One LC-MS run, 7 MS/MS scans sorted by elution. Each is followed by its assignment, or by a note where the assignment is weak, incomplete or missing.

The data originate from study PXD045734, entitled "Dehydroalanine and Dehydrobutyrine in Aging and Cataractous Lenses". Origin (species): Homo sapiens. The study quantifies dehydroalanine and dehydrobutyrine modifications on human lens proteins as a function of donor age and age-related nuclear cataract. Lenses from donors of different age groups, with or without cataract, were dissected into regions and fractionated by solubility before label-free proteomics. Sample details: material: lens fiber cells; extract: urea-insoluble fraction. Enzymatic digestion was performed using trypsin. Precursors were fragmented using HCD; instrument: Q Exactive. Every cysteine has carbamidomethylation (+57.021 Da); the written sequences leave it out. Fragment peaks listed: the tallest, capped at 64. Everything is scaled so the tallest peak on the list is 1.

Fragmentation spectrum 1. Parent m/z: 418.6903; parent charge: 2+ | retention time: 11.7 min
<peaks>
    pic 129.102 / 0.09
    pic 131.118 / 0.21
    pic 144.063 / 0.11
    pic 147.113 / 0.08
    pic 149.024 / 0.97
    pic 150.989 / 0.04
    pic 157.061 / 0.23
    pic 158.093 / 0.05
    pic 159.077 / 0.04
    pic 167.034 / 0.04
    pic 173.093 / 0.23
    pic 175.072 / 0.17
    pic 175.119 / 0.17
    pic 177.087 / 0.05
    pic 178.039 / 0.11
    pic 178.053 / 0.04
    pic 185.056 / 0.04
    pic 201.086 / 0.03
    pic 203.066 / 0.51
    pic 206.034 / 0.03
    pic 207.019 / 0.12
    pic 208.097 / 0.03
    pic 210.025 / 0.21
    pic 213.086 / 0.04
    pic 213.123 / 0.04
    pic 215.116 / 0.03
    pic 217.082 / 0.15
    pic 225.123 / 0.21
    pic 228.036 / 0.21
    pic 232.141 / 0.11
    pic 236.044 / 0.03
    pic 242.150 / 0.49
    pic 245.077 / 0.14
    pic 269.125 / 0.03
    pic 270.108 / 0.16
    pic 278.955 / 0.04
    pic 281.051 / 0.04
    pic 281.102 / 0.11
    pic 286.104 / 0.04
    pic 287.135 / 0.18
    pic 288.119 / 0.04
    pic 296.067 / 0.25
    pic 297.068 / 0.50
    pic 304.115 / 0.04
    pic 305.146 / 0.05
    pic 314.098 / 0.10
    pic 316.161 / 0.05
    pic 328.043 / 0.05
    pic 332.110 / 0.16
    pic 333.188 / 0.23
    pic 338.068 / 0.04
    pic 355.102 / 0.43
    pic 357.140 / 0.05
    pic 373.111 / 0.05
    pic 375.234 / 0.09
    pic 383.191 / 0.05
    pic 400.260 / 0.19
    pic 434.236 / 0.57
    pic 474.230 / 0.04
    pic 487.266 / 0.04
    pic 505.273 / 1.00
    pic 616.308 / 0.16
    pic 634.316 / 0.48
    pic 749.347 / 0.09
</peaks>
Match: SN(+0.98)EATTGR (99%)
Theoretical neutral mass: 835.3672 Da | Error: -1.3 ppm | Intensity explained: 38% | Bonds covered: 7 of 7 | Taxon: Homo sapiens | Residues the ladder does not order: none
Ions assigned: 175.119: y1; 232.141: y2; 333.188: y3; 434.236: y4; 505.273: y5; 634.316: y6; 749.347: y7; 203.066: b2; 332.110: b3; 158.093: y1-17; 215.116: y2-17; 316.161: y3-17; 487.266: y5-18; 616.308: y6-18; 185.056: b2-18; 314.098: b3-18; 175.072: a2; 304.115: a3

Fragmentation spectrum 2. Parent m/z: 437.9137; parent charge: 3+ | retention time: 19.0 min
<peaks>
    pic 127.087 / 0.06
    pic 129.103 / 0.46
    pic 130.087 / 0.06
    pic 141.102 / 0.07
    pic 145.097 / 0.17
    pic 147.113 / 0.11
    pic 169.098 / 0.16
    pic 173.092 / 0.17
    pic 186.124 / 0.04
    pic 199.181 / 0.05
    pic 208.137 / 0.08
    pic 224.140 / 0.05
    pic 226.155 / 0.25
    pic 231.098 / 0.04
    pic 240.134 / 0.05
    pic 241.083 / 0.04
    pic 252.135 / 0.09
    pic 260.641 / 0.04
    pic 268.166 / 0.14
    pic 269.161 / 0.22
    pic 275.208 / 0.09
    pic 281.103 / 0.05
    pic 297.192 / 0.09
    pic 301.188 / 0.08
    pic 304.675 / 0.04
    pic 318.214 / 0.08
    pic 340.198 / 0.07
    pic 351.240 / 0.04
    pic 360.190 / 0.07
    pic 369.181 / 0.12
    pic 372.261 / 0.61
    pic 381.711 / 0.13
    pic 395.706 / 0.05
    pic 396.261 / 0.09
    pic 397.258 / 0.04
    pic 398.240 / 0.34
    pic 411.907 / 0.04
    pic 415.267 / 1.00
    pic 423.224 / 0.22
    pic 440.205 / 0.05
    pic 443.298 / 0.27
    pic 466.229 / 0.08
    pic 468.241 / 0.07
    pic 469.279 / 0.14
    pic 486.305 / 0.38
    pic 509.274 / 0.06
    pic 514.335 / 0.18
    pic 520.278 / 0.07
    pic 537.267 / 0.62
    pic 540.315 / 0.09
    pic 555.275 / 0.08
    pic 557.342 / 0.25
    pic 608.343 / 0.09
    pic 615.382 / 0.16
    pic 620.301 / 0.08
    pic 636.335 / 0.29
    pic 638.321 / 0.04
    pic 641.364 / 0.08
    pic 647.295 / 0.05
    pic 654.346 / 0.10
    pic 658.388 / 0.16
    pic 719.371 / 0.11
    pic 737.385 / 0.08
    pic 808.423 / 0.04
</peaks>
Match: EEKPAVTAAPK(+43.01)K (90%)
Theoretical neutral mass: 1310.7194 Da | Error: -0.1 ppm | Intensity explained: 69% | Bonds covered: 7 of 11 | Taxon: Homo sapiens | Residues the ladder does not order: E1-A5
Ions assigned: 147.113: y1; 318.214: y2; 415.267: y3; 208.137: y3(2+); 486.305: y4; 557.342: y5; 658.388: y6; 555.275: b5; 654.346: b6; 129.103: y1-18; 130.087: y1-17; 301.188: y2-17; 397.258: y3-18; 398.240: y3-17; 469.279: y4-17; 540.315: y5-17; 641.364: y6-17; 241.083: b2-18; 369.181: b3-18; 466.229: b4-18; 537.267: b5-18; 636.335: b6-18; 737.385: b7-18; 808.423: b8-18; 231.098: a2; 141.102: PA-28 internal; 145.097: TA-28 internal; 169.098: PA internal; 173.092: TA internal; 226.155: KP internal; 240.134: AAP internal; 268.166: PAV internal; 269.161: PK(+43.01) internal; 297.192: KPA internal; 340.198: APK(+43.01) internal; 396.261: KPAV internal

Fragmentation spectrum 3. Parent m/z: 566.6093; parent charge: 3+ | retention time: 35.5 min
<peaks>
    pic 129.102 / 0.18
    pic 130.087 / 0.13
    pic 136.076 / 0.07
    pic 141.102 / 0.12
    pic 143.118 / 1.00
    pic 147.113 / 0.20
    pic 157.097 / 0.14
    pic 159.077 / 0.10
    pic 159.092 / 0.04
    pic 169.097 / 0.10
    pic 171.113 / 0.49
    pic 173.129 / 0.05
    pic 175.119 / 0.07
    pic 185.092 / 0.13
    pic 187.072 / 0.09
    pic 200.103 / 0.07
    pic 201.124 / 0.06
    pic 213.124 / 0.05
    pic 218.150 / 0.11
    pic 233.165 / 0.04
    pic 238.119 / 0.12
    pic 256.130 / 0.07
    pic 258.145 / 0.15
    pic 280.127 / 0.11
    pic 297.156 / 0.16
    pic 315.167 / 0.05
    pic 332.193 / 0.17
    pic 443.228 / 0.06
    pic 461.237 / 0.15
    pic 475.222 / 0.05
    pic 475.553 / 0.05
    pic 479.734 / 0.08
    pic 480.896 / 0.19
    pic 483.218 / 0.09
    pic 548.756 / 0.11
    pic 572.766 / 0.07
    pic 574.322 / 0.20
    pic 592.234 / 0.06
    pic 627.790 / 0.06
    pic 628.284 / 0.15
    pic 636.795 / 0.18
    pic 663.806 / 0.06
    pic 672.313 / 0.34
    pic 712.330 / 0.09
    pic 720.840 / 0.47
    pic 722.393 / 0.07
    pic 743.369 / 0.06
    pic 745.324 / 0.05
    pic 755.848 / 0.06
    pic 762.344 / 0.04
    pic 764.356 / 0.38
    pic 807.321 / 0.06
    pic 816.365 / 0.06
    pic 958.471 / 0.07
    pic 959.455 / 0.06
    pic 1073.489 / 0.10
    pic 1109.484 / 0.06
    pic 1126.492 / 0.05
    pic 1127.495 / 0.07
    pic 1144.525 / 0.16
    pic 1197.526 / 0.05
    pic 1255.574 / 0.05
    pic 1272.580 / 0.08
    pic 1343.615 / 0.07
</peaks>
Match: GLSPAQADSQFLENAK with a sodium ion in place of a proton (+21.982 Da) (unlocalised) (90%)
Taxon: Homo sapiens
Ions assigned: 147.113: y1; 218.150: y2; 332.193: y3; 483.218: y4; 743.369: y6; 479.734: y8(2+); 1073.489: y9; 1144.525: y10; 572.766: y10(2+); 1272.580: y11; 636.795: y11(2+); 1343.615: y12; 672.313: y12(2+); 720.840: y13(2+); 480.896: y13(3+); 764.356: y14(2+); 171.113: b2; 258.145: b3; 129.102: y1-18; 130.087: y1-17; 201.124: y2-17; 315.167: y3-17; 1127.495: y10-17; 627.790: y11-18(2+); 628.284: y11-17(2+); 663.806: y12-17(2+); 712.330: y13-17(2+); 755.848: y14-17(2+); 143.118: a2; 141.102: PA-28 internal; 157.097: SP-28 internal; 159.077: AD-28 internal; 169.097: PA internal; 185.092: SP internal; 187.072: AD internal; 200.103: AQ internal; 238.119: SPA-18 internal; 256.130: SPA internal; 297.156: PAQ internal

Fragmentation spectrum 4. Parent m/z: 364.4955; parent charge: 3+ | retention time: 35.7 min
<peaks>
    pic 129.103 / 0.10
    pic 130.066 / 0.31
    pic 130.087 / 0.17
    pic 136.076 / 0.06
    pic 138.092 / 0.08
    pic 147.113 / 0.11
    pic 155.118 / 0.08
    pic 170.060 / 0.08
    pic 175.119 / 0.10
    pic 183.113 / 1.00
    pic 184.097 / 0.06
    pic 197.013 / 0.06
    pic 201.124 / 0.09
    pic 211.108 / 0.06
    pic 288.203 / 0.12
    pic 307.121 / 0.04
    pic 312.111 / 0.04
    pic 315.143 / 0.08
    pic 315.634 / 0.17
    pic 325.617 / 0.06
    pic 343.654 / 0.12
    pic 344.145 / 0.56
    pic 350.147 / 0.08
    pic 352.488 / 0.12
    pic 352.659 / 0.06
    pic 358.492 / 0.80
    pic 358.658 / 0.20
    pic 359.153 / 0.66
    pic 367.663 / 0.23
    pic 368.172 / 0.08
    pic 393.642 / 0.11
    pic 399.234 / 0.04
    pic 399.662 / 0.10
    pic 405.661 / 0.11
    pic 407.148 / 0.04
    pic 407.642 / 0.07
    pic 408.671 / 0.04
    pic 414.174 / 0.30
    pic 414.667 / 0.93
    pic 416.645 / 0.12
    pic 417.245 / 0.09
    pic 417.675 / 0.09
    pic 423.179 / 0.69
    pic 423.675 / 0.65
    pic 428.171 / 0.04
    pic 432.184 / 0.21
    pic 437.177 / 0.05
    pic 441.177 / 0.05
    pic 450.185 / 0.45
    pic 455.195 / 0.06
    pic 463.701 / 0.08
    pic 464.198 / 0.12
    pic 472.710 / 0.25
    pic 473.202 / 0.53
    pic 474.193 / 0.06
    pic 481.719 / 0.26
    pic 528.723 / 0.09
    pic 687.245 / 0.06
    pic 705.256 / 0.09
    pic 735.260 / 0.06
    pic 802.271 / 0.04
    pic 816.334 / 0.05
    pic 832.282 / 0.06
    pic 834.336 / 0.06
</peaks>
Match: EVESWYLK and a calcium ion in place of two protons (+37.947 Da), position not fixed by the fragments (90%)
Taxon: Homo sapiens
Ions assigned: 147.113: y1; 432.184: y6(2+); 481.719: y7(2+); 832.282: b6; 129.103: y1-18; 130.087: y1-17; 423.179: y6-18(2+); 423.675: y6-17(2+); 472.710: y7-18(2+); 473.202: y7-17(2+); 211.108: b2-18; 201.124: a2; 358.492: precursor-18(3+); 136.076: imm Y

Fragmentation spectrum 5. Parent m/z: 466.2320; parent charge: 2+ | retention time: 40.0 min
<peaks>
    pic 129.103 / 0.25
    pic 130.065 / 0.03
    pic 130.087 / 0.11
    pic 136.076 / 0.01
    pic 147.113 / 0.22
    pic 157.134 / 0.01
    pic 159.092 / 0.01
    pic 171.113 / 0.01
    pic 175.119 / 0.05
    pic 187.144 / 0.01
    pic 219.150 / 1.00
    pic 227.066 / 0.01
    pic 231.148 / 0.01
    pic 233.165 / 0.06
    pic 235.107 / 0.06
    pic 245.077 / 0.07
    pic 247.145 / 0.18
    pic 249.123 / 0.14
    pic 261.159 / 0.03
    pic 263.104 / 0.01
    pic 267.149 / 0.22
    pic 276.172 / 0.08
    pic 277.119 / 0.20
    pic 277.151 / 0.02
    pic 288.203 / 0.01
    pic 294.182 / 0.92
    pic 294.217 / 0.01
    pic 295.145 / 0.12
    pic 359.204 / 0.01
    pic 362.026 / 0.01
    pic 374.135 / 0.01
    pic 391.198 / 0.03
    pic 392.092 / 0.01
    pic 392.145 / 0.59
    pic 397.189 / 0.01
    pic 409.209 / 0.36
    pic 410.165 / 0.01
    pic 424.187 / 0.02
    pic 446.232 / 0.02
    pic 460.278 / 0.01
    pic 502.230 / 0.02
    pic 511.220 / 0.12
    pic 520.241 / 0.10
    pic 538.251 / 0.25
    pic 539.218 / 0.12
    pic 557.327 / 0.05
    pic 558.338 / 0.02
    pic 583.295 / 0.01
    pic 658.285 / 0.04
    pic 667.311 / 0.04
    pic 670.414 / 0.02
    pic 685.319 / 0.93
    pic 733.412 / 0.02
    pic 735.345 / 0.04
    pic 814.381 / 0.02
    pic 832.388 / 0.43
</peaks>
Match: VFFEN(+0.98)FK (99%)
Theoretical neutral mass: 930.4487 Da | Error: +0.8 ppm | Intensity explained: 90% | Bonds covered: 6 of 6 | Taxon: Homo sapiens | Residues the ladder does not order: none
Ions assigned: 147.113: y1; 294.182: y2; 409.209: y3; 538.251: y4; 685.319: y5; 832.388: y6; 247.145: b2; 129.103: y1-18; 130.087: y1-17; 276.172: y2-18; 391.198: y3-18; 520.241: y4-18; 667.311: y5-18; 814.381: y6-18; 219.150: a2; 227.066: EN(+0.98)-18 internal; 235.107: N(+0.98)F-28 internal; 245.077: EN(+0.98) internal; 249.123: FE-28 internal; 263.104: N(+0.98)F internal; 267.149: FF-28 internal; 277.119: FE internal; 295.145: FF internal; 374.135: FEN(+0.98)-18 internal; 392.145: FEN(+0.98) internal; 424.187: FFE internal; 539.218: FFEN(+0.98) internal

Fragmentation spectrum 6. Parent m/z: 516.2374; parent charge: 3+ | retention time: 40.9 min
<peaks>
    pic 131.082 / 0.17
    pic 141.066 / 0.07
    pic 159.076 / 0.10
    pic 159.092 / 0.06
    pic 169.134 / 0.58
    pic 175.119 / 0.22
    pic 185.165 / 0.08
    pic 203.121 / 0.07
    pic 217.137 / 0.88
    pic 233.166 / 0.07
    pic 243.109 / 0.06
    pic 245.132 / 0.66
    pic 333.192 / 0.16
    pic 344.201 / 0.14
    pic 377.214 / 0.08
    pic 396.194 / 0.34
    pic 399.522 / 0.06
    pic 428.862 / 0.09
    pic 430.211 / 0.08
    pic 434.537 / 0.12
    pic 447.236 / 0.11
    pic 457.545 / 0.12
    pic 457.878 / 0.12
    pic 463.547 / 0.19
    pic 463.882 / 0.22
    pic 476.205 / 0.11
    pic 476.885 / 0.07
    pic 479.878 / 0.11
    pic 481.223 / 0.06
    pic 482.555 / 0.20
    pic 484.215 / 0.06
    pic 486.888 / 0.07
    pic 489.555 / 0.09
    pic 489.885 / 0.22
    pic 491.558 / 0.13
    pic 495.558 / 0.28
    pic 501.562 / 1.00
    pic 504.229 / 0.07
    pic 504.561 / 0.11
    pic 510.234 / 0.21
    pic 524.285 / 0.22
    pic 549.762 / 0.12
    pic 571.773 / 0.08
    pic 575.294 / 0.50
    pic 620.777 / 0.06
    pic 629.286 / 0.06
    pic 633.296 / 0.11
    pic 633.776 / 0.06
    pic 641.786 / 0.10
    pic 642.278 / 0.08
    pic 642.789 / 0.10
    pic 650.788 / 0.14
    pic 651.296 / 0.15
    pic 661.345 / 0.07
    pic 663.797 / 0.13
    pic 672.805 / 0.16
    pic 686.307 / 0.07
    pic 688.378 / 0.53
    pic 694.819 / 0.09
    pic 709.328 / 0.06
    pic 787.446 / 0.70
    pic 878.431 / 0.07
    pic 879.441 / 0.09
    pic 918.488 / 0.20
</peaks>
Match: GTSDFLGLGHFTTR + a calcium ion in place of two protons (+37.947 Da) (site open) (40%)
Ions assigned: 175.119: y1; 377.214: y3; 524.285: y4; 661.345: y5; 651.296: y11(2+); 434.537: y11(3+); 694.819: y12(2+); 463.547: y12(3+); 159.076: b2; 642.789: y11-17(2+); 686.307: y12-17(2+); 141.066: b2-18; 131.082: a2; 510.234: precursor-18(3+); 463.882: y12(3+) M+1

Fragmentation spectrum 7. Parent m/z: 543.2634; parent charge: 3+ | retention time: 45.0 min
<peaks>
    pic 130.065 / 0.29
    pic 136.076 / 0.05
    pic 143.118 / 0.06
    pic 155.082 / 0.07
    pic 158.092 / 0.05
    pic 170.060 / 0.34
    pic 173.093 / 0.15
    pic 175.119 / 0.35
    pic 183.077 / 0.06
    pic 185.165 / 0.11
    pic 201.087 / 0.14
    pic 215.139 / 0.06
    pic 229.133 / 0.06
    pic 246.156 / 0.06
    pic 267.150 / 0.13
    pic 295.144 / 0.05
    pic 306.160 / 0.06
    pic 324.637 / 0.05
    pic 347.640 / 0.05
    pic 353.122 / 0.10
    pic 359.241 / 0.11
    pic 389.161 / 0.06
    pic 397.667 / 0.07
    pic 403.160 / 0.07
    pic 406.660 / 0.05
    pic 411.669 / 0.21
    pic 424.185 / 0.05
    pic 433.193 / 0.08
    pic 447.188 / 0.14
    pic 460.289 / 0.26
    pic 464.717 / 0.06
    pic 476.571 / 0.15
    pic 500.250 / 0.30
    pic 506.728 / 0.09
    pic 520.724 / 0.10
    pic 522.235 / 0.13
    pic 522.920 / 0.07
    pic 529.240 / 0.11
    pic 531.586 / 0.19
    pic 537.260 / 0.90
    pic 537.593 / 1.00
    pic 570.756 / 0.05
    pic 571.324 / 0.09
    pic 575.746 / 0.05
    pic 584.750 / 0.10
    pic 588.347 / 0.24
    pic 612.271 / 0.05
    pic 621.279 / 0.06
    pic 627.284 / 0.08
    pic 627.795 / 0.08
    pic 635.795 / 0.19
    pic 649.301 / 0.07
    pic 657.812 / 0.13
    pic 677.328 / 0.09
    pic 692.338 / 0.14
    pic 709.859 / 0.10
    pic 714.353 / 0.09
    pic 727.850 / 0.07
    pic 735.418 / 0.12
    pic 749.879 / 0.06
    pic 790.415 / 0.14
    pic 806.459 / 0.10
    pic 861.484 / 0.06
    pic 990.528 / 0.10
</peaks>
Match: EAINVEQAFQTIAR, carrying a calcium ion in place of two protons (+37.947 Da) at an undetermined site (90%)
Taxon: Homo sapiens
Ions assigned: 175.119: y1; 246.156: y2; 359.241: y3; 460.289: y4; 588.347: y5; 735.418: y6; 806.459: y7; 657.812: y11(2+); 714.353: y12(2+); 476.571: y12(3+); 749.879: y13(2+); 500.250: y13(3+); 201.087: b2; 158.092: y1-17; 229.133: y2-17; 571.324: y5-17; 649.301: y11-17(2+); 183.077: b2-18; 173.093: a2; 537.260: precursor-18(3+); 537.593: precursor-17(3+); 215.139: TI internal